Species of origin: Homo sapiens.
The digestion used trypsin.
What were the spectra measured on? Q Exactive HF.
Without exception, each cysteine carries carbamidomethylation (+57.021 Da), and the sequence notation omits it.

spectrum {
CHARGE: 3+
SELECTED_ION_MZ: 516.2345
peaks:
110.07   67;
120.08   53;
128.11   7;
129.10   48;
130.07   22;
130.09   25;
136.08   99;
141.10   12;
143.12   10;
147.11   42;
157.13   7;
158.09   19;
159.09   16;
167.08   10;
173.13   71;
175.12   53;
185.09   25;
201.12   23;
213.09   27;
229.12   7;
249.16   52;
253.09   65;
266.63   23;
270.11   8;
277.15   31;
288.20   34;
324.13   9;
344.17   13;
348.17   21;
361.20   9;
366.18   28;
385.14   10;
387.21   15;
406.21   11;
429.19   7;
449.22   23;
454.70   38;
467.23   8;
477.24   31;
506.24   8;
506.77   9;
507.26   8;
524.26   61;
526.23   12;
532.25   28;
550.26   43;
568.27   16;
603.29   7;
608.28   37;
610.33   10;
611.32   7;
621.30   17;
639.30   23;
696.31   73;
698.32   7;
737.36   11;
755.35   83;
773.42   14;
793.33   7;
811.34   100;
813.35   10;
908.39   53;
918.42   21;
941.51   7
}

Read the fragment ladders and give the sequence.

For precursor m/z 516.2345 and charge 3+: neutral mass 1545.682 Da.

Take water plus a proton (19.018) as the start and read the y series from the C-terminus:
y1 175.12: +156.10 = R
y2 361.20: +186.08 = W
y3 524.26: +163.06 = Y
y5 696.31: +172.05 = possibly D + G
y6 811.34: +115.03 = D
y7 908.39: +97.05 = P
Beyond the last y ion, up to the whole peptide (MH+): 638.30 = residues left unassigned

We read the b series from the N-terminus, starting from a proton (1.007):
b2 253.09: +252.08 = possibly D + H
b3 366.18: +113.09 = L/I
b4 467.23: +101.05 = T
b5 568.27: +101.04 = T
b6 639.30: +71.03 = A

What the steps support is [252.08 Da]LTTAPD[172.05 Da]YWR; they leave the rest open. Mass does not tell L from I, so L stands for either.

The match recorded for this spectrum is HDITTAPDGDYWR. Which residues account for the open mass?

Gap 252.08 -> HD (252.086)
Gap 172.05 -> GD (172.048)
Whole peptide: calculated 1545.685 Da, measured 1545.682.

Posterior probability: 99%
Peaks accounted for:
* 175.12 = y1
* 361.20 = y2
* 524.26 = y3
* 696.31 = y5
* 811.34 = y6
* 908.39 = y7
* 454.70 = y7²⁺
* 253.09 = b2
* 366.18 = b3
* 467.23 = b4
* 568.27 = b5
* 639.30 = b6
* 158.09 = y1-NH3
* 344.17 = y2-NH3
* 793.33 = y6-H2O
* 348.17 = b3-H2O
* 449.22 = b4-H2O
* 550.26 = b5-H2O
* 621.30 = b6-H2O
* 611.32 = a6
* 185.09 = PD-CO internal
* 201.12 = DI-CO internal
* 213.09 = PD internal
* 229.12 = DI internal
* 385.14 = PDGD internal
* 110.07 = Imm-H
* 136.08 = Imm-Y
* 159.09 = Imm-W